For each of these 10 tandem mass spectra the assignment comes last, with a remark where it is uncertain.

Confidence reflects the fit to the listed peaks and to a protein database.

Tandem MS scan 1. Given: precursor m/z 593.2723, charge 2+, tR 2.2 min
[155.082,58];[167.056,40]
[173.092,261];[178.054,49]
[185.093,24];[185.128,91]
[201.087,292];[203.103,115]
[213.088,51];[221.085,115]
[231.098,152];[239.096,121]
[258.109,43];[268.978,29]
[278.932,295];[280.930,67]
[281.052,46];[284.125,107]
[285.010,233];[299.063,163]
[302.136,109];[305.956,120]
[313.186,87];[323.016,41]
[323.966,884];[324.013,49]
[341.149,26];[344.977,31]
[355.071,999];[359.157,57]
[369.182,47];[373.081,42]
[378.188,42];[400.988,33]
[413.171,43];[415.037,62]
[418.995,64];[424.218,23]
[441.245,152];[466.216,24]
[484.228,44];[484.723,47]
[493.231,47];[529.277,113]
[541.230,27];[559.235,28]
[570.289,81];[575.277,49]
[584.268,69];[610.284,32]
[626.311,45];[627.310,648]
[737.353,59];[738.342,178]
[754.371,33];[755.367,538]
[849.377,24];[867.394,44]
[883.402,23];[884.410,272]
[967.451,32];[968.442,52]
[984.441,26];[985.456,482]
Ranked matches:
1) AETEQGEQQR[Label:13C(6)15N(4)] - confident, 99%
Calculated monoisotopic mass: 1184.5297 Da
Intensity explained: 51%
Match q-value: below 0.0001
Residues the ladder does not order: A1-E2
Annotated peaks: a2 (173.092), y1 (185.128), b2 (201.087), internal ET-CO (203.103), internal ET-H2O (213.088), internal ET (231.098), internal EQ (258.109), b3-H2O (284.125), b3 (302.136), y2 (313.186), internal TEQ (359.157), y6-H2O++ (369.182), y6++ (378.188), b4-H2O (413.171), y3-NH3 (424.218), y3 (441.245), y8-H2O++ (484.228), y8-NH3++ (484.723), y8++ (493.231), b5-H2O (541.230), b5 (559.235), y4 (570.289), parent-H2O++ (584.268), y5-NH3 (610.284), y5 (627.310), y6-H2O (737.353), y6-NH3 (738.342), y6 (755.367), y7 (884.410), y8-H2O (967.451), y8 (985.456)

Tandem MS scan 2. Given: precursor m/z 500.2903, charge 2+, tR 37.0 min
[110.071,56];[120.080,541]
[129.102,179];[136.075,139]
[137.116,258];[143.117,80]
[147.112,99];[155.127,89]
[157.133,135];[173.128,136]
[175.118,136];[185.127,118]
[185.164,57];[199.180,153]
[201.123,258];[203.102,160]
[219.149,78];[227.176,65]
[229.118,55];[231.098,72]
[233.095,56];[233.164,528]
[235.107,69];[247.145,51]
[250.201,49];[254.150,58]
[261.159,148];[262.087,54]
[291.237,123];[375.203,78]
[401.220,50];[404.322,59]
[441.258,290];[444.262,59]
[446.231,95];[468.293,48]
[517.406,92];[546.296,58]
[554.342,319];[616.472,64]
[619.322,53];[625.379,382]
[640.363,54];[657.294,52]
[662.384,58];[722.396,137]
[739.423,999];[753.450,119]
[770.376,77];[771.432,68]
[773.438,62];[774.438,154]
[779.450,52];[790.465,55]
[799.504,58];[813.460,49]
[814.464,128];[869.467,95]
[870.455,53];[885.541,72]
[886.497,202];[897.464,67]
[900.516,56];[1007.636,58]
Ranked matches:
1) LFNAIIH[Oxidation]R - likely, 75%
Annotated peaks: immonium H (110.071), immonium F (120.080), internal AI-CO (157.133), y1 (175.118), internal AI (185.127), internal II-CO (199.180), internal II (227.176), a2 (233.164), b2 (261.159), b3 (375.203), y3 (441.258), y4 (554.342), y5 (625.379), y6-NH3 (722.396), y6 (739.423), y7-NH3 (869.467), y7 (886.497)

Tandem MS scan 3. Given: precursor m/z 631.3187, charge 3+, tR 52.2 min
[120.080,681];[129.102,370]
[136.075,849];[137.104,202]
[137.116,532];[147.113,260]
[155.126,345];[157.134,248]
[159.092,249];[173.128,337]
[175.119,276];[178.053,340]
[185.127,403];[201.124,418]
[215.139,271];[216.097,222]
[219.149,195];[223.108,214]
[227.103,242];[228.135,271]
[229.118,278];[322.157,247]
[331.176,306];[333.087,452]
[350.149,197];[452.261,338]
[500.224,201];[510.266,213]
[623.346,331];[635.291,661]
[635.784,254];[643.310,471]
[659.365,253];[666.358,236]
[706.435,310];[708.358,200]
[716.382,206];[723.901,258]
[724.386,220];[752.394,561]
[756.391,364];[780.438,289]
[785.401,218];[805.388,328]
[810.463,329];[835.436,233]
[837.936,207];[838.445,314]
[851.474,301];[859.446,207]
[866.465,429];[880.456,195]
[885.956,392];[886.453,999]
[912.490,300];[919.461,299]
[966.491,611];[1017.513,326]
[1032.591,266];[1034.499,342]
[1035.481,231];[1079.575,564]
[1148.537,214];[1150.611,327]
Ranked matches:
1) C[Carbamidomethyl]GDLEEELK[Label:13C(6)15N(2)]NVTNNLK[Label:13C(6)15N(2)] - probable, 85%
Calculated monoisotopic mass: 1890.9328 Da
Intensity explained: 16%
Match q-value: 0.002
Residues the ladder does not order: E6-K9, N10-L15
Annotated peaks: y1-H2O (137.116), y1 (155.126), b3 (333.087), y11++ (659.365), y12++ (723.901), y13++ (780.438), y7 (810.463), y14++ (837.936), y14++ isotope (838.445), y15++ (866.465)

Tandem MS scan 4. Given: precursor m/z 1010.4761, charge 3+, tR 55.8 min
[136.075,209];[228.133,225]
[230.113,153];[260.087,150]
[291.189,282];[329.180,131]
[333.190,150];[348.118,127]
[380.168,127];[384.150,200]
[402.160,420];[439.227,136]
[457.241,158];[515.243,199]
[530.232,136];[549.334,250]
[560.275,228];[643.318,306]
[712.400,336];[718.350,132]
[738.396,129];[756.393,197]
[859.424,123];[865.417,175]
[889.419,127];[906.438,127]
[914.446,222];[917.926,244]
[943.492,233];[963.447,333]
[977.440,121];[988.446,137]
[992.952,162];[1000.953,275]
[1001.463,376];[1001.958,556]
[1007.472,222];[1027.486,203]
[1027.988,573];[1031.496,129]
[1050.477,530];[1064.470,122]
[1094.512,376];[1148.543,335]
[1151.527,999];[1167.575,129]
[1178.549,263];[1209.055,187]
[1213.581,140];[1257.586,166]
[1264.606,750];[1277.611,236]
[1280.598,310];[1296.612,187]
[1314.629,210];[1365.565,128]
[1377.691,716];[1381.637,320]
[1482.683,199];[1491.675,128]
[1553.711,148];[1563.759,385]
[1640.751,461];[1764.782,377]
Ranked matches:
1) SGDAAIVDM[Oxidation]VPGK[Label:13C(6)15N(2)]PMC[Carbamidomethyl]VESFSDYPPLGR[Label:13C(6)15N(4)] - probable, 90%
Calculated monoisotopic mass: 3028.4099 Da
Intensity explained: 24%
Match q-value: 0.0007
Residues the ladder does not order: S1-D3, V7-V10, P11-K13, P14-V17, S19-F20, S21-D22, P24-R28
Annotated peaks: immonium Y (136.075), b3 (260.087), internal PGK[Label:13C(6)15N(2)] (291.189), b5-H2O (384.150), b5 (402.160), b6 (515.243), y5 (549.334), y6 (712.400), y8 (914.446), y18++ (1027.988), y10 (1148.543), y11 (1277.611), y23++ (1314.629), y15 (1764.782)

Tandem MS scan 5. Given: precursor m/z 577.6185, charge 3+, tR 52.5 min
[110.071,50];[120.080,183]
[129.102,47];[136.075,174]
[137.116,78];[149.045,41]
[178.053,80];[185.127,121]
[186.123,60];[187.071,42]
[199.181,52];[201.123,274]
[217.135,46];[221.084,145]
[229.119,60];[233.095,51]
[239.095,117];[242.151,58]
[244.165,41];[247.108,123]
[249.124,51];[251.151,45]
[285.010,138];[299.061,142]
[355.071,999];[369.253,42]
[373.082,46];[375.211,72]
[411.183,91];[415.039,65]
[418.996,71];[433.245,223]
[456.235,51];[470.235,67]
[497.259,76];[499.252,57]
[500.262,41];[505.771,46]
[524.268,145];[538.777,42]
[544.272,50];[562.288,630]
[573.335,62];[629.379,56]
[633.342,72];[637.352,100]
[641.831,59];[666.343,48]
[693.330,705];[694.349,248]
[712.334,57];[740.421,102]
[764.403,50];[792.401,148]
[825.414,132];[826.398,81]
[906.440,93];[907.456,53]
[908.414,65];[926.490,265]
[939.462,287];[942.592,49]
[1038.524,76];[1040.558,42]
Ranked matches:
1) LC[Carbamidomethyl]HLLGMNVMEFTR[Label:13C(6)15N(4)] - confident, 99%
Calculated monoisotopic mass: 1729.8342 Da
Intensity explained: 39%
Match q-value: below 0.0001
Residues the ladder does not order: L1-H3, G6-M7, F12-T13
Annotated peaks: immonium H (110.071), immonium F (120.080), y1 (185.127), b3 (411.183), y3 (433.245), b8++ (470.235), b4 (524.268), y4-H2O (544.272), y4 (562.288), b5 (637.352), y5 (693.330), y6 (792.401), b7 (825.414), y7 (906.440), b8 (939.462), b9 (1038.524)

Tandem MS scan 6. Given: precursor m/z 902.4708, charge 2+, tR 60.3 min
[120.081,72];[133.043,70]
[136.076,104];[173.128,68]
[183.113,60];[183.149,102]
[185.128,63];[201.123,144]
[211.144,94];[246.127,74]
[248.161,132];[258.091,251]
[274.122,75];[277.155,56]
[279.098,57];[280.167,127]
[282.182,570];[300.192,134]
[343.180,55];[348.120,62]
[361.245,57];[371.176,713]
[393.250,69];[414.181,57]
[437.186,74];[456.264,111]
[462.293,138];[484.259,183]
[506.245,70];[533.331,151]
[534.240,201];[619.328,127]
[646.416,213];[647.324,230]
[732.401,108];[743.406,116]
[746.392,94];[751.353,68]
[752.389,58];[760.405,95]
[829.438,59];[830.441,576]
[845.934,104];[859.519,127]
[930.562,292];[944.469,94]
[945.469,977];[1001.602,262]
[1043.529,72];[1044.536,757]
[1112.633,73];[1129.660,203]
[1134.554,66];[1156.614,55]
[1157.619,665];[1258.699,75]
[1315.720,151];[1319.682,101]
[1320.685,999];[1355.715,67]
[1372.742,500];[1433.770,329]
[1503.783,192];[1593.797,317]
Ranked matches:
1) LPC[Carbamidomethyl]IYLVDSGGAYLPR[Label:13C(6)15N(4)] - confident, 99%
Calculated monoisotopic mass: 1802.9265 Da
Intensity explained: 66%
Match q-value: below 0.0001
Residues the ladder does not order: G10-L14
Annotated peaks: immonium C(cam) (133.043), immonium Y (136.076), a2 (183.149), y1 (185.128), b2 (211.144), internal C[Carbamidomethyl]I-CO (246.127), internal PC[Carbamidomethyl] (258.091), internal C[Carbamidomethyl]I (274.122), internal IY (277.155), y2 (282.182), a3 (343.180), b3 (371.176), internal C[Carbamidomethyl]IY (437.186), a4 (456.264), b4 (484.259), internal PC[Carbamidomethyl]IY (534.240), a5 (619.328), b5 (647.324), y7 (743.406), internal PC[Carbamidomethyl]IYLV (746.392), b6 (760.405), y8 (830.441), y15++ (845.934), y9 (945.469), b9-H2O (1043.529), y10 (1044.536), y11 (1157.619), y12 (1320.685), y13 (1433.770), y14 (1593.797)

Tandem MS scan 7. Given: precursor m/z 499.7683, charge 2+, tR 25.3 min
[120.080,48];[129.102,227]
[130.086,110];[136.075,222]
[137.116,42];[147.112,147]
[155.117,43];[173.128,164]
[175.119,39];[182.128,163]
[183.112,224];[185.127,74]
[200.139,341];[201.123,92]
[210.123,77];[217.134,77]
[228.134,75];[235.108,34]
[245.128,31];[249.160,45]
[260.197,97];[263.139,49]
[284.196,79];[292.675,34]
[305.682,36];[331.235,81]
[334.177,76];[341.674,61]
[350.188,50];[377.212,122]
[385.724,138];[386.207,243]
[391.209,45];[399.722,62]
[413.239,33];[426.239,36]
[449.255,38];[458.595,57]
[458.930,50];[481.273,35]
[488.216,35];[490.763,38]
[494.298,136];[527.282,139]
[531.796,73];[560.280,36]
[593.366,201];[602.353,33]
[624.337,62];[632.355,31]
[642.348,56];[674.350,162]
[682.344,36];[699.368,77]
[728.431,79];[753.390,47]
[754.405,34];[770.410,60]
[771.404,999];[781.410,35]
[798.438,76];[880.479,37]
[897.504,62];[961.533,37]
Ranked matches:
1) QVPFNEVR[Label:13C(6)15N(4)] - confident, 99%
Calculated monoisotopic mass: 997.5220 Da
Intensity explained: 38%
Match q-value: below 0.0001
Residues the ladder does not order: Q1-V2
Annotated peaks: immonium F (120.080), y1 (185.127), a2 (200.139), b2-H2O (210.123), b2 (228.134), y2 (284.196), y6++ (386.207), y3 (413.239), internal PFNE (488.216), parent-H2O++ (490.763), y4 (527.282), y5 (674.350), y6-H2O (753.390), y6 (771.404)

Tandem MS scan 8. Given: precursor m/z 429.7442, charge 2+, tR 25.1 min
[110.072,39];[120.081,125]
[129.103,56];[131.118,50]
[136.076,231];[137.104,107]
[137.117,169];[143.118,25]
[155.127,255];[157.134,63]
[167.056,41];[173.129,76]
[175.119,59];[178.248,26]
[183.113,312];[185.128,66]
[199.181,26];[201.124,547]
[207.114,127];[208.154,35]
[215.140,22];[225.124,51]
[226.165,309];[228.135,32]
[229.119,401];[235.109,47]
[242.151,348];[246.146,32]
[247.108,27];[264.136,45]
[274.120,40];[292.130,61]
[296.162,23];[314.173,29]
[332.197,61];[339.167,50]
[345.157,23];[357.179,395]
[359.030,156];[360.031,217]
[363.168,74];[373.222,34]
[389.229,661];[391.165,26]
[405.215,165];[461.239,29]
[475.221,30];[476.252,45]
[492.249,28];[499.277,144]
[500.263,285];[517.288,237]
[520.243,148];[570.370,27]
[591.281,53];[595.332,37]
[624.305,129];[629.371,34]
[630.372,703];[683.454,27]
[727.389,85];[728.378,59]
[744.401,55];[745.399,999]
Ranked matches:
1) LDLQYAK[Label:13C(6)15N(2)] - confident, 99%
Calculated monoisotopic mass: 857.4738 Da
Intensity explained: 74%
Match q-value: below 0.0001
Residues the ladder does not order: none
Annotated peaks: immonium Y (136.076), y1-H2O (137.117), y1 (155.127), a2 (201.124), internal YA-CO (207.114), y2-H2O (208.154), y2 (226.165), b2 (229.119), internal YA (235.109), internal LQ (242.151), internal QY-CO (264.136), internal QY (292.130), internal DLQ (357.179), internal QYA (363.168), y3 (389.229), internal LQY (405.215), internal LQYA (476.252), y4-H2O (499.277), y4-NH3 (500.263), y4 (517.288), internal DLQY (520.243), y5 (630.372), y6-H2O (727.389), y6-NH3 (728.378), y6 (745.399)

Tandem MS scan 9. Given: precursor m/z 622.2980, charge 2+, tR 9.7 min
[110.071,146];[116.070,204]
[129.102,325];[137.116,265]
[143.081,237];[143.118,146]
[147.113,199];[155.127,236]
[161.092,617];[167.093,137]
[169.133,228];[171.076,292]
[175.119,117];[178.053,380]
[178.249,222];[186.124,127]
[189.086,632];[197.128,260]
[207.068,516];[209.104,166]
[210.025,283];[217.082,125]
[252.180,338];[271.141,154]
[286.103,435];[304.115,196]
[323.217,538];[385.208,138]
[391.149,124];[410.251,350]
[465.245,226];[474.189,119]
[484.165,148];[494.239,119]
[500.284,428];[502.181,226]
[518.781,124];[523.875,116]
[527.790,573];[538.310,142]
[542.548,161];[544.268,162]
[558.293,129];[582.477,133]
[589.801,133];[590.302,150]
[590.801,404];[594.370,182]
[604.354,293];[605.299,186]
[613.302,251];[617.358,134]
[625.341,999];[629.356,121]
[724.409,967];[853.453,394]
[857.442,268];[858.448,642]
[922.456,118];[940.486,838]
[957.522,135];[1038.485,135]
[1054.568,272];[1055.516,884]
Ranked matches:
1) STDSEVSQSPAK[Label:13C(6)15N(2)] - confident, 99%
Calculated monoisotopic mass: 1242.5819 Da
Intensity explained: 47%
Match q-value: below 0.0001
Residues the ladder does not order: S1-T2, P10-A11
Annotated peaks: y1-H2O (137.116), y1 (155.127), a2 (161.092), b2-H2O (171.076), b2 (189.086), internal TD (217.082), b3-H2O (286.103), b3 (304.115), y3 (323.217), b4 (391.149), y4 (410.251), b5-H2O (502.181), y5 (538.310), parent-H2O++ (613.302), y6 (625.341), y7 (724.409), y8 (853.453), y9 (940.486), y10-NH3 (1038.485), y10 (1055.516)

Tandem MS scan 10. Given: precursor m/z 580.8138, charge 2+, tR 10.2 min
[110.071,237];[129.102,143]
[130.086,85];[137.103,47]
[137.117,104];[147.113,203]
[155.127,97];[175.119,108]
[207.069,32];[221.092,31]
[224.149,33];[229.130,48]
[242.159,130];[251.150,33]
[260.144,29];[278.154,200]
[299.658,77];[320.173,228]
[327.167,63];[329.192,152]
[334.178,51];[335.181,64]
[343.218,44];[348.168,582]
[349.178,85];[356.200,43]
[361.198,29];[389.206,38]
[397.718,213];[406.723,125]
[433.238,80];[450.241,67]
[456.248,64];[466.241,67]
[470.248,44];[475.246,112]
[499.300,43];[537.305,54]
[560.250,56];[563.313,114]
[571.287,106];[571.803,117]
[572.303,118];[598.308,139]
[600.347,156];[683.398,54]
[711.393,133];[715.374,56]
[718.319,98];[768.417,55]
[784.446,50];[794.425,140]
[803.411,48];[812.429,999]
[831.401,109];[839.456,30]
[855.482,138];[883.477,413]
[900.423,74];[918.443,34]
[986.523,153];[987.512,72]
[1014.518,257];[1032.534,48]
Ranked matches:
1) [Carbamidomethyl]-RQQQLTAMK - possible, 40%
Annotated peaks: y1-H2O (129.102), y1-NH3 (130.086), y1 (147.113), y2-H2O (260.144), y2 (278.154), b4++ (299.658), b5++ (356.200), b6-H2O++ (397.718), b6++ (406.723), b7-H2O++ (433.238), y4 (450.241), b3 (470.248), parent-NH3++ (572.303), b4 (598.308), a5 (683.398), b5 (711.393), b6-H2O (794.425), a7 (855.482), b7 (883.477), a8 (986.523), b8 (1014.518)

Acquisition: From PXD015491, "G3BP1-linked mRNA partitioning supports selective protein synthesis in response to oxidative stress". The sample was obtained from Homo sapiens. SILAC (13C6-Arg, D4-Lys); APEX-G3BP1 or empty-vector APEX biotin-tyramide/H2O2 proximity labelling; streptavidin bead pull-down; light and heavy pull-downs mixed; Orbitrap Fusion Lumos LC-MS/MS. The sample: strain: PC-3; material: cells; extract: streptavidin pull-down of APEX-biotinylated proteins; silac mix: light empty-vector APEX control and heavy APEX-G3BP1. Digestion of the proteins employed trypsin. The fragmentation method was HCD, and the measurements were made on Orbitrap Fusion Lumos.